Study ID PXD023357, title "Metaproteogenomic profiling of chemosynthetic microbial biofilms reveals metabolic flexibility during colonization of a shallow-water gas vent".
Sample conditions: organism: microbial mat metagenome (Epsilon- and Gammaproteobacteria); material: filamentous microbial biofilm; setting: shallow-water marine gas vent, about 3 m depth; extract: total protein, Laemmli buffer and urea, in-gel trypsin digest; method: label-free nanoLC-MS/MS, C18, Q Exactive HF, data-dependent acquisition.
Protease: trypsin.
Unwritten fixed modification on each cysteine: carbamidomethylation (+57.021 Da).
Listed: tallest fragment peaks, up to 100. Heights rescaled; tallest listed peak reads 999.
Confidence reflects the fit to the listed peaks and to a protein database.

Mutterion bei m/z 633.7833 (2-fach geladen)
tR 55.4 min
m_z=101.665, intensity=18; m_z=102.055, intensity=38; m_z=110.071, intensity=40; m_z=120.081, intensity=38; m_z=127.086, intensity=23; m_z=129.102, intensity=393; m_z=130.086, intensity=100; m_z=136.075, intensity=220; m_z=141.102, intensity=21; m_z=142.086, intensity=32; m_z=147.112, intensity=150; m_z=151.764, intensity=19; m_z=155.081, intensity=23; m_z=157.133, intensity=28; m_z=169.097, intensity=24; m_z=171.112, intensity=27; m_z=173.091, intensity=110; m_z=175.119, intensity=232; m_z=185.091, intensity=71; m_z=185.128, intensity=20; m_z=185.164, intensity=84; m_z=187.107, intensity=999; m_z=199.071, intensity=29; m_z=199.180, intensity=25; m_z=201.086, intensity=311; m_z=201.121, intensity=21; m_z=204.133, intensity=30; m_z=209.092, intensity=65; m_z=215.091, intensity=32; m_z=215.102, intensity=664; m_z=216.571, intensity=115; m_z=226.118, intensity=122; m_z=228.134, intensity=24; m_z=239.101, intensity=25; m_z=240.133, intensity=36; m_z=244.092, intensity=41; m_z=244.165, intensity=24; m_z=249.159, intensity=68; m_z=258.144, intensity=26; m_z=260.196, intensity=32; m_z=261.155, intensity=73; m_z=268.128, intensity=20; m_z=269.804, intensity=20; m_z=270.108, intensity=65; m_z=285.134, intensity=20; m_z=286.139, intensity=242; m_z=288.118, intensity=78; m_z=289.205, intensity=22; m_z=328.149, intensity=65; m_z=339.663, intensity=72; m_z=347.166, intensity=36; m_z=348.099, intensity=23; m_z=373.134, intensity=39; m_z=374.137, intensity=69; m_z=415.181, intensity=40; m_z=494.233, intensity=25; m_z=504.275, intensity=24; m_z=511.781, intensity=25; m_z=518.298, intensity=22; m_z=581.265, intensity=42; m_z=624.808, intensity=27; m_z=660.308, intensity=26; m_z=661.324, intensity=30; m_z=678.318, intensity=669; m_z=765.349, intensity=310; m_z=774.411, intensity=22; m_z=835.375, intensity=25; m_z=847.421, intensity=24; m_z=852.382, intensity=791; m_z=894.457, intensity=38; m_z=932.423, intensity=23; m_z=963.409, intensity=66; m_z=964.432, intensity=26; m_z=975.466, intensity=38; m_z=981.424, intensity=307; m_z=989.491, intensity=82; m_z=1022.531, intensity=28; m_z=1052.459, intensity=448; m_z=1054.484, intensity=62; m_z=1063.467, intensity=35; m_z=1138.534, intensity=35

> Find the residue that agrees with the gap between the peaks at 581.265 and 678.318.
The spacing comes out at 97.053. That corresponds to proline (P), residue mass 97.053.

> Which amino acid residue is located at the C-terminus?
Arginine, symbol R.

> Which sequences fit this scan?
DVAESSPSFGDR
How sure: 99%
Could also be: none close

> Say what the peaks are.
102.06 → imm E
120.08 → imm F
171.11 → int VA
173.09 → int AE-CO
175.12 → y1
185.09 → int SP
187.11 → a2
201.09 → int AE
215.10 → b2
258.14 → a3
268.13 → b3-H2O
270.11 → int AES-H2O
286.14 → b3
288.12 → int AES
339.66 → y6²⁺
347.17 → y3
415.18 → b4
494.23 → y4
581.27 → y5
660.31 → y6-H2O
678.32 → y6
765.35 → y7
852.38 → y8
963.41 → y9-H2O
981.42 → y9
1052.46 → y10

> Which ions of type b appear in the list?
b2, b3 and b4.

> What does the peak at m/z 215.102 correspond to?
mz=215.102; ion=b2; description=the first 2 residues (DV), charge 1+

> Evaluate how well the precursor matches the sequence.
From the calculated m/z, 633.7835, an error of -0.3 ppm follows.